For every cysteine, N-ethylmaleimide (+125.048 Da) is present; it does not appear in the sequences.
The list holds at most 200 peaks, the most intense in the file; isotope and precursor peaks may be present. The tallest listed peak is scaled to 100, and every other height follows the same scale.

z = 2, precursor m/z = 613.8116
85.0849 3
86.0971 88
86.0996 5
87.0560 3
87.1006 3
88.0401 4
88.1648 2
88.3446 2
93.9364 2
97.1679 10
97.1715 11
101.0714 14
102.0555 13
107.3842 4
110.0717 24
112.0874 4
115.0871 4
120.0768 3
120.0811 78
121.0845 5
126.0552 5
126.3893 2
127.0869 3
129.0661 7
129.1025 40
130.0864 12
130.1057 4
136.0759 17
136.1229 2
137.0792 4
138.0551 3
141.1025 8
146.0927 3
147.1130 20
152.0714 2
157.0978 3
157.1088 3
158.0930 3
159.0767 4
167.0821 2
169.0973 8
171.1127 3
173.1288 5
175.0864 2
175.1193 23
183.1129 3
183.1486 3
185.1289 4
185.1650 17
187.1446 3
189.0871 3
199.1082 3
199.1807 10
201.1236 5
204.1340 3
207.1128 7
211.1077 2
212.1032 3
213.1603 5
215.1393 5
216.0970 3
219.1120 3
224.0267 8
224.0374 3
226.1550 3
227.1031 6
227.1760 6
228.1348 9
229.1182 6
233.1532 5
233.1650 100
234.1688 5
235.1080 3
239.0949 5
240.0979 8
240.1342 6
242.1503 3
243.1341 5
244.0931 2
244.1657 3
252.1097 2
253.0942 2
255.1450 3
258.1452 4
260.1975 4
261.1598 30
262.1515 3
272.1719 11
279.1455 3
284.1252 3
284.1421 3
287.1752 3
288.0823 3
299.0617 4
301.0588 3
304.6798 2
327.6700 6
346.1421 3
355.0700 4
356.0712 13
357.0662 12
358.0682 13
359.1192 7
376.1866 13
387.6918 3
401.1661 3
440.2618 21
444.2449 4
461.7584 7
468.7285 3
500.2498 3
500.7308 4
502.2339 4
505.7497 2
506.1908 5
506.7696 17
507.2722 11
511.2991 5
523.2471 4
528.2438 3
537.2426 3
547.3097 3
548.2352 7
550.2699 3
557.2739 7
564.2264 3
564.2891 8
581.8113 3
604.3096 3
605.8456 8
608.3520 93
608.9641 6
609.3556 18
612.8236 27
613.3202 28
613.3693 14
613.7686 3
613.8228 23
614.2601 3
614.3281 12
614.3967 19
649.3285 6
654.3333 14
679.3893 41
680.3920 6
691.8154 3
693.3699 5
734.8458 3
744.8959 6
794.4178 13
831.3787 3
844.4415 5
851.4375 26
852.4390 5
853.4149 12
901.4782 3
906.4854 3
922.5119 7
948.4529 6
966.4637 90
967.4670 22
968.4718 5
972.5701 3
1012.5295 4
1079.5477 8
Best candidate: FLDGDAPAPAPR
Assignment confidence: 99%
Competing matches: none close
Mods: none
Elemental formula: C55H83N15O17
Monoisotopic mass: 1225.6091 Da
Precursor error: -0.4 ppm
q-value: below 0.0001
Species: Drosophila melanogaster
Observed mass: 1225.609 Da
Stretches of unproven order: P9-A10
Peak labels:
86.0971: immonium L/I
87.1006: immonium L/I iso1
88.0401: immonium D
112.0874: immonium R-NH3
120.0811: immonium F
121.0845: immonium F iso1
141.1025: int AP-CO
157.1088: y1-H2O
158.0930: y1-NH3
169.0973: int AP
175.1193: y1
201.1236: int LD-CO
229.1182: int LD
233.1650: a2
234.1688: a2 iso1
240.1342: int APA
244.0931: int GDA
255.1450: y2-NH3
261.1598: b2
272.1719: y2
284.1252: int DAP
288.0823: int DGD
304.6798: y6^2
359.1192: int DGDA
376.1866: b3
401.1661: int LDGD
440.2618: y4
511.2991: y5
548.2352: b5
608.3520: y6
609.3556: y6 iso1
679.3893: y7
680.3920: y7 iso1
794.4178: y8
851.4375: y9
852.4390: y9 iso1
948.4529: y10-H2O
966.4637: y10
967.4670: y10 iso1
968.4718: y10 iso2
1079.5477: y11

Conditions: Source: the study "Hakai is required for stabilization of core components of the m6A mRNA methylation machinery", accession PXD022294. Species of origin: Drosophila melanogaster. The sample: strain: S2R+; material: cells; genotype: control knockdown (lacZ dsRNA). The protein sample was treated with trypsin for digestion. MS/MS on Q Exactive Plus, fragmentation by HCD.